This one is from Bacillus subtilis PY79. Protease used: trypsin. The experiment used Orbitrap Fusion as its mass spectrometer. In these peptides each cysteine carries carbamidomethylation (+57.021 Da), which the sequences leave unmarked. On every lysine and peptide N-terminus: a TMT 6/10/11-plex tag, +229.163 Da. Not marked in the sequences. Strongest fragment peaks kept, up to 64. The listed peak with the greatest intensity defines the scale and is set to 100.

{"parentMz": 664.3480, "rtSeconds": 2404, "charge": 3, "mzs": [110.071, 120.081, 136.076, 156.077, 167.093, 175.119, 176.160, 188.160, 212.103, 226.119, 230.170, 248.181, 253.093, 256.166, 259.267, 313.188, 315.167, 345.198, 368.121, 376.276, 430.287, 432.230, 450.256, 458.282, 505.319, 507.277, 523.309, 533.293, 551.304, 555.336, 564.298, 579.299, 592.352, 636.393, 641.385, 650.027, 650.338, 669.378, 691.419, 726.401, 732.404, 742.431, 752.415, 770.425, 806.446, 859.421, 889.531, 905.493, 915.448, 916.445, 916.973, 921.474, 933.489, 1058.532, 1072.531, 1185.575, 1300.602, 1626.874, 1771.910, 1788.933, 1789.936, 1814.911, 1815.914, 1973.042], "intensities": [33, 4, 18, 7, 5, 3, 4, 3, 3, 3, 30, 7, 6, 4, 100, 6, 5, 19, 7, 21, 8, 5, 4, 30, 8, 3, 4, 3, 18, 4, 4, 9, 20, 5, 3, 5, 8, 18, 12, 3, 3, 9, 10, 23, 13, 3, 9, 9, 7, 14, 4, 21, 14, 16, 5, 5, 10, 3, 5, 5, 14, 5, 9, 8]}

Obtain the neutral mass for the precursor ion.
First m/z − 1.00728, then × 3: 1990.022 Da.

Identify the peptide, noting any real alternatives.
DIPNTYHDDVSEK
ID confidence: strong, 90%

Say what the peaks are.
110.07: H immonium, 136.08: Y immonium, 212.10: int PN, 230.17: whole tag, 253.09: int HD, 345.20: b_1, 368.12: int HDD, 376.28: y_1, 430.29: a_2, 458.28: b_2, 505.32: y_2, 555.34: b_3, 592.35: y_3, 641.39: a_4, 669.38: b_4, 691.42: y_4, 742.43: a_5, 752.42: b_5-H2O, 770.43: b_5, 806.45: y_5, 905.49: a_6, 921.47: y_6, 933.49: b_6, 1058.53: y_7, 1185.58: b_8, 1300.60: b_9

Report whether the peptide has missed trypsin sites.
No missed cleavages.

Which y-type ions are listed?
y1, y2, y3, y4, y5, y6 and y7.

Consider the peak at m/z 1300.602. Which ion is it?
m/z 1300.602 represents b_9, namely the first 9 residues (DIPNTYHDD), charge 1+.